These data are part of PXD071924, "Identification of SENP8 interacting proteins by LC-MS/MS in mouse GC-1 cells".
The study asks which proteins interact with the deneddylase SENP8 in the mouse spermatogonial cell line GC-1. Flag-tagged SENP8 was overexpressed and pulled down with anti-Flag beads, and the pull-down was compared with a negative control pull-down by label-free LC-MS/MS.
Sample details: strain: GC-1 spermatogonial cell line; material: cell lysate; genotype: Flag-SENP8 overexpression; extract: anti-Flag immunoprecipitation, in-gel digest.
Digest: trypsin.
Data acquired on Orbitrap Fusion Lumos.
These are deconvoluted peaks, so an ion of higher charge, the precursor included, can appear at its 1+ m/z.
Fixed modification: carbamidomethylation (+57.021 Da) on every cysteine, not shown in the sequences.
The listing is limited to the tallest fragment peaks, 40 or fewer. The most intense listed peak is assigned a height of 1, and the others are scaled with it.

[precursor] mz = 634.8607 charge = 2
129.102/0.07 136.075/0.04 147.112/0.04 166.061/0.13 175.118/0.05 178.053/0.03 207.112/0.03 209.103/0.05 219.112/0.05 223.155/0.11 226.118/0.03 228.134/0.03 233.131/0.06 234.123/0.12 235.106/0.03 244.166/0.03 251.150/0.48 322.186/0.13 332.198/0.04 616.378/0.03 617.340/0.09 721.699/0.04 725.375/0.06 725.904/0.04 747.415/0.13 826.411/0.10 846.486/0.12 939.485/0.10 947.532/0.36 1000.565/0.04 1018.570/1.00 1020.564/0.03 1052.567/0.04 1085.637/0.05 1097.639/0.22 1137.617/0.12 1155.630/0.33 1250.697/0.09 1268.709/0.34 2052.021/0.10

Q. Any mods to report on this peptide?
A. No.

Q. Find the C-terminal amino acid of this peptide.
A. R, that is, arginine.

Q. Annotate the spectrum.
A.
ion	m/z
y9	1018.570
b2	251.150
y8	947.532
precursor	1268.709
y10	1155.630
b3	322.186
y6	747.415
y7	846.486
y10-H2O	1137.617
a2	223.155
y1	175.118
int(HA)	209.103
y9-H2O	1000.565
y5	616.378

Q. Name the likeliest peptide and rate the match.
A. LHATVMNTLLR (very high, 99%)

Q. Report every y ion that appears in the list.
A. y1, y5, y6, y7, y8, y9 and y10.

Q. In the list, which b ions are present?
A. b2 and b3.

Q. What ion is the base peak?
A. What appears at m/z 1018.570 is y9, namely the last 9 residues (ATVMNTLLR), charge 1+.

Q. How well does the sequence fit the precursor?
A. theoretical_mz=634.8608; error=-0.2 ppm.